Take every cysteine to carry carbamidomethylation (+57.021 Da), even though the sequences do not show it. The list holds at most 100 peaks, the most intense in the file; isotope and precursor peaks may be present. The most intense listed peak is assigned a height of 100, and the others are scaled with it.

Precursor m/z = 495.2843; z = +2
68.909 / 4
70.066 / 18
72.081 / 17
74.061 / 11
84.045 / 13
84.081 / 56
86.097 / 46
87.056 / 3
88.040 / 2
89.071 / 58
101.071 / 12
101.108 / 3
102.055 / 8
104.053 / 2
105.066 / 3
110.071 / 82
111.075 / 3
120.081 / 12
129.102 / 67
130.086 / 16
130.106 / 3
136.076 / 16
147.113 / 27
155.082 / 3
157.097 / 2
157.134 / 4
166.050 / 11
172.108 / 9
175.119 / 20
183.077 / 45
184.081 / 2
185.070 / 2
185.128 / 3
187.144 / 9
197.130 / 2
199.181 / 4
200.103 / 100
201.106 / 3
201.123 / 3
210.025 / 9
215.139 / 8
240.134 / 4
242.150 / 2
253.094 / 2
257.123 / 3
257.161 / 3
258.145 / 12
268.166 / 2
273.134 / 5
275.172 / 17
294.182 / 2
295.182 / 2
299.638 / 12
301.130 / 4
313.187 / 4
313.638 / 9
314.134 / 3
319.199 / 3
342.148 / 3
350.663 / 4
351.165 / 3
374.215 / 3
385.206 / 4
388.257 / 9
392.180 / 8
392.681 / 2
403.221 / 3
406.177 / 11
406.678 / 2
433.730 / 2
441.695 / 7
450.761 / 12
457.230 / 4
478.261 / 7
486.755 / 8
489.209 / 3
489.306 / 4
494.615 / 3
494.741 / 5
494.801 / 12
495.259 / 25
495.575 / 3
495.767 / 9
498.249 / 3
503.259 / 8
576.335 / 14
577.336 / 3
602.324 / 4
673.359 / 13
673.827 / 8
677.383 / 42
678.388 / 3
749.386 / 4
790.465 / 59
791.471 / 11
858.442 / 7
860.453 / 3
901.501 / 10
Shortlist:
- AQLTSTLQK (confidence 99%)
Formula: C42H76N12O15 | Calculated mass: 988.5553 Da | Backbone bonds with an ion: 7 of 8 | Organism: Drosophila melanogaster | Observed mass: 988.554 Da | Residues the ladder does not order: A1-Q2
Fragment annotation:
200.103	b2
129.102	y1-H2O
790.465	y7
84.081	immonium K-NH3
86.097	immonium L/I
183.077	b2-NH3
677.383	y6
147.113	y1
275.172	y2
130.086	y1-NH3
576.335	y5
84.045	immonium Q-NH3
450.761	y8-H2O 2+
101.071	immonium Q
258.145	y2-NH3
74.061	immonium T
791.471	y7 isotope
901.501	y8-NH3
187.144	LT-CO internal
388.257	y3
172.108	a2
215.139	LT internal
313.187	b3
489.306	y4
201.106	b2 isotope
403.221	LTST internal
678.388	y6 isotope
130.106	y1-H2O isotope
101.108	immonium K
257.161	y2-H2O
577.336	y5 isotope
242.150	QL internal
184.081	b2-NH3 isotope
197.130	LT-H2O internal

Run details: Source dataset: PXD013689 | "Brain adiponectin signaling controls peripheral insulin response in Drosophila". The sample material stems from Drosophila melanogaster. Recorded for this sample: material: whole larvae lysate; extract: anti-Myc immunoprecipitation. Digest: trypsin. What were the spectra measured on? Q Exactive.